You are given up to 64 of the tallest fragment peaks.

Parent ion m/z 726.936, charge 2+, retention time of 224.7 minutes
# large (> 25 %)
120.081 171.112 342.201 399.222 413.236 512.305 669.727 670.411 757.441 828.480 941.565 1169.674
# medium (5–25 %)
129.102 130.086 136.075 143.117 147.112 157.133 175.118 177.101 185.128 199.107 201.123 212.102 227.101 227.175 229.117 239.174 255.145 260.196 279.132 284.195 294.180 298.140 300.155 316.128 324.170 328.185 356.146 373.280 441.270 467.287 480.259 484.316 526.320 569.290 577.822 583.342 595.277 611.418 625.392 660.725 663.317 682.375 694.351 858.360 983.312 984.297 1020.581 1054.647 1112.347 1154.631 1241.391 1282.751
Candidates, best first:
  VAIDLLASPAELLK, probability 99%
Theoretical neutral mass: 1451.8599 Da | Backbone bonds with an ion: 10 of 13 | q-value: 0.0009 | Observed mass: 1451.857 Da | Peptide ends: one end was not made by the enzyme
Peak annotations: {"147.112": "y1", "260.196": "y2", "373.280": "y3", "670.411": "y6", "757.441": "y7", "828.480": "y8", "941.565": "y9", "1054.647": "y10", "1169.674": "y11", "1282.751": "y12", "171.112": "b2", "284.195": "b3", "399.222": "b4", "512.305": "b5", "625.392": "b6", "129.102": "y1-H2O", "130.086": "y1-NH3", "484.316": "y4-H2O", "143.117": "a2", "157.133": "int AI-CO", "185.128": "int AI", "201.123": "int ID-CO", "227.175": "int LL", "229.117": "int ID", "298.140": "int PAE", "300.155": "int AID", "342.201": "int IDL", "413.236": "int AIDL"}

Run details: The protein sample was treated with trypsin for digestion. The mass spectrometer used was Q Exactive, with HCD as the fragmentation method.